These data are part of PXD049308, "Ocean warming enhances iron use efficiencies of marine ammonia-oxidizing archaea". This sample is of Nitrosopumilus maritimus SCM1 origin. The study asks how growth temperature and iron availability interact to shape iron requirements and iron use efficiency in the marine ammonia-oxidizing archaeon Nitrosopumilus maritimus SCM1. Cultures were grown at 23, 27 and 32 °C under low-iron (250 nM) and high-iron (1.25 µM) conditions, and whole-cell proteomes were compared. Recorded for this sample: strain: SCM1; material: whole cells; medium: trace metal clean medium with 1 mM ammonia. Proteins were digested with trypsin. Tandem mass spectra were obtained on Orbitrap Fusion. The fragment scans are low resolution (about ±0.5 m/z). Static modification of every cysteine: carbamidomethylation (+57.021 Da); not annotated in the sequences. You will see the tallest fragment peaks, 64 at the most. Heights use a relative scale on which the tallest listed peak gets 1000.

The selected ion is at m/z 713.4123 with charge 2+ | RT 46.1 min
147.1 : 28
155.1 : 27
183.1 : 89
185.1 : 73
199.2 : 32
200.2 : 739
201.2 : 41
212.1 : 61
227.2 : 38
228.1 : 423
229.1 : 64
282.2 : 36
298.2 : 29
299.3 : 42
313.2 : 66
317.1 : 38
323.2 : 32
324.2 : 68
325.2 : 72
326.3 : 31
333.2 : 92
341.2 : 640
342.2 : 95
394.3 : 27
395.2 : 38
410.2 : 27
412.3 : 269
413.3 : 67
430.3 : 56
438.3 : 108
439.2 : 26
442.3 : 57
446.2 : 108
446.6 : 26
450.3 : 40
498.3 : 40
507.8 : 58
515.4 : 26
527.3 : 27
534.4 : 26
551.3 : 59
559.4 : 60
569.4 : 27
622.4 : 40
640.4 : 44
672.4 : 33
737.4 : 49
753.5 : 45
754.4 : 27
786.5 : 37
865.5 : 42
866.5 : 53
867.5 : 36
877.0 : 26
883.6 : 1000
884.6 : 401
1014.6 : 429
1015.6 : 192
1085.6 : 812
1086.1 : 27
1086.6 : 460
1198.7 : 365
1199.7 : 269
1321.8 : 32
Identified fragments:
| m/z | ion |
|---|---|
| 147.1 | y1+ |
| 333.2 | y3+ |
| 446.2 | y4+ |
| 559.4 | y5+ |
| 672.4 | y6+ |
| 786.5 | y7+ |
| 883.6 | y8+ |
| 442.3 | y8++ |
| 1014.6 | y9+ |
| 507.8 | y9++ |
| 1085.6 | y10+ |
| 1198.7 | y11+ |
| 228.1 | b2+ |
| 341.2 | b3+ |
| 412.3 | b4+ |
| 640.4 | b6+ |
| 754.4 | b7+ |
| 867.5 | b8+ |
| 865.5 | y8-H2O+ |
| 866.5 | y8-NH3+ |
| 323.2 | b3-H2O+ |
| 324.2 | b3-NH3+ |
| 394.3 | b4-H2O+ |
| 395.2 | b4-NH3+ |
| 622.4 | b6-H2O+ |
| 737.4 | b7-NH3+ |
| 200.2 | a2+ |
| 313.2 | a3+ |
| 515.4 | a5+ |
| 413.3 | b4+ iso1 |
| 884.6 | y8+ iso1 |
| 1015.6 | y9+ iso1 |
| 1199.7 | y11+ iso1 |
Possible peptides:
1. NLLAMPNLLIGEK: 99%
Precursor mass error: +2.8 ppm
Matched intensity: 78%
Backbone bonds with an ion: 10 of 12
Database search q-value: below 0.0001
Protein match: NADH dehydrogenase (Quinone) (Nmar_0279, A9A347)
Observed mass: 1424.810 Da
Order taken from the database: N1-L2, G11-E12